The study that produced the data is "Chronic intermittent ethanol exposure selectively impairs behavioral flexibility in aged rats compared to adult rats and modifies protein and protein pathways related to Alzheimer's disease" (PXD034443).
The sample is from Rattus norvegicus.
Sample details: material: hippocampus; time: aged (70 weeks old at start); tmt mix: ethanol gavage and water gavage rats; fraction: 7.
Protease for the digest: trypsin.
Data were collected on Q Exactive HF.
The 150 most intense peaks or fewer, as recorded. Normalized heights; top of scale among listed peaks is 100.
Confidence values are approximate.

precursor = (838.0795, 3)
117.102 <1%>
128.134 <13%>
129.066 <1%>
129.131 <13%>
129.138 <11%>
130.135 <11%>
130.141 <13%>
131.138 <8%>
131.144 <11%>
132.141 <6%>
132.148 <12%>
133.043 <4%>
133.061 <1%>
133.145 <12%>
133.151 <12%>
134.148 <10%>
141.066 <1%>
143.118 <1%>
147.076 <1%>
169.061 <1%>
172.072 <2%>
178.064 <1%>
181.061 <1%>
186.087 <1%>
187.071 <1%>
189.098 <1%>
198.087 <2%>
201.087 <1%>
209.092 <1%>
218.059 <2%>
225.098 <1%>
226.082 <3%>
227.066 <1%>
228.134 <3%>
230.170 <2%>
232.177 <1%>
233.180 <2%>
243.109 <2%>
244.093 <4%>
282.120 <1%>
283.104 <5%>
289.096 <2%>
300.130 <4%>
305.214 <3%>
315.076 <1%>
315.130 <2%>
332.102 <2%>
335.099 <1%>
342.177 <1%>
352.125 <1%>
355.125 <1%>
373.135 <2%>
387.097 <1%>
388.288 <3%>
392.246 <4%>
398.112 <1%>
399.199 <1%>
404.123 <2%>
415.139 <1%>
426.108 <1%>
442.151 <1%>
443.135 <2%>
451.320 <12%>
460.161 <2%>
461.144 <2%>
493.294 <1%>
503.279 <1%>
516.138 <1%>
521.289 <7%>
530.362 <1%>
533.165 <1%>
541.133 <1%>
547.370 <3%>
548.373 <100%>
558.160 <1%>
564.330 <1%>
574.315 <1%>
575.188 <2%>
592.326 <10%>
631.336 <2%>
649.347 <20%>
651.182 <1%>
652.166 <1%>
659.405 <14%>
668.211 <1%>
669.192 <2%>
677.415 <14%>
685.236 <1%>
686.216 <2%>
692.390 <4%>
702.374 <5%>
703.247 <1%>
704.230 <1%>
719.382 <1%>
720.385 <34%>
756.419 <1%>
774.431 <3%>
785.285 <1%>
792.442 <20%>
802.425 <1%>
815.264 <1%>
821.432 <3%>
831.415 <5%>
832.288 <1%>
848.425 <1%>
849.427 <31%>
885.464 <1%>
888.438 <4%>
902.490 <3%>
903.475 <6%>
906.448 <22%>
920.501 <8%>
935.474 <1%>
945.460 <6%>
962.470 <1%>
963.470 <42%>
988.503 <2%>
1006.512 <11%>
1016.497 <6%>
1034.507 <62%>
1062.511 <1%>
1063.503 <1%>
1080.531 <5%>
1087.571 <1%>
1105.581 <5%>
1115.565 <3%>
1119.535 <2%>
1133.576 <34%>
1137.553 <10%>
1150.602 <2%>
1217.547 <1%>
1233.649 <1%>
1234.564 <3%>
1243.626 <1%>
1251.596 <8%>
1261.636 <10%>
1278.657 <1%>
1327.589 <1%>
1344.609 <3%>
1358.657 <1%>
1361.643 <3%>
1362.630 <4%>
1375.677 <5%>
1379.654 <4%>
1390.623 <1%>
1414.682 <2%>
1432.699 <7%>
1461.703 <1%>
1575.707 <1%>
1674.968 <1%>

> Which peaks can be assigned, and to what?
128.13: tag reporter
129.07: AG internal
129.13: tag reporter
129.14: tag reporter
130.14: tag reporter
130.14: tag reporter
131.14: tag reporter
131.14: tag reporter
132.14: tag reporter
132.15: tag reporter
133.04: immonium C(cam)
133.15: tag reporter
133.15: tag reporter
134.15: tag reporter
169.06: EG-H2O internal
172.07: NG internal
186.09: GGA internal
187.07: EG internal
201.09: EA internal
218.06: GC(cam) internal
228.13: VQ internal
243.11: QN internal
244.09: QD internal
289.10: C(cam)Q internal
300.13: QNG internal
305.21: intact tag
315.13: GAEG internal
332.10: NGC(cam) internal
342.18: VQN internal
355.13: QDE-H2O internal
373.14: QDE internal
392.25: b1
399.20: VQNG internal
404.12: C(cam)QD internal
451.32: y1
460.16: QNGC(cam) internal
461.14: GC(cam)QD internal
493.29: a2
503.28: b2-H2O
521.29: b2
530.36: y2-H2O
533.17: C(cam)QDE internal
548.37: y2
564.33: a3
574.32: b3-H2O
592.33: b3
631.34: b4-H2O
649.35: b4
659.41: y3-H2O
677.42: y3
692.39: a5
702.37: b5-H2O
720.39: b5
774.43: y4-H2O
792.44: y4
821.43: a6
831.42: b6-H2O
849.43: b6
888.44: b7-H2O
902.49: y5-H2O
903.48: y5-NH3
906.45: b7
920.50: y5
935.47: a8
945.46: b8-H2O
963.47: b8
1006.51: a9
1016.50: b9-H2O
1034.51: b9
1062.51: y6-H2O
1080.53: y6
1105.58: a10
1115.57: b10-H2O
1119.54: y7-H2O
1133.58: b10
1137.55: y7
1234.56: y8-NH3
1243.63: b11-H2O
1251.60: y8
1261.64: b11
1358.66: b12-NH3
1361.64: y9-H2O
1362.63: y9-NH3
1375.68: b12
1379.65: y9
1414.68: b13-H2O
1432.70: b13
1461.70: y10-NH3
1575.71: b14-NH3

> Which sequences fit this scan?
(tmtpro)-SEAGAEGGAVQNGC(cam)QDEPK(tmtpro)
Assignment confidence: 99%

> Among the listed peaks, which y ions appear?
y1, y2, y3, y4, y5, y6, y7, y8 and y9.

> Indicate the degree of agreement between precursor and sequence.
Against the calculated m/z of 838.0792, the error is +0.4 ppm.

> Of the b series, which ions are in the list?
b1, b2, b3, b4, b5, b6, b7, b8, b9, b10, b11, b12 and b13.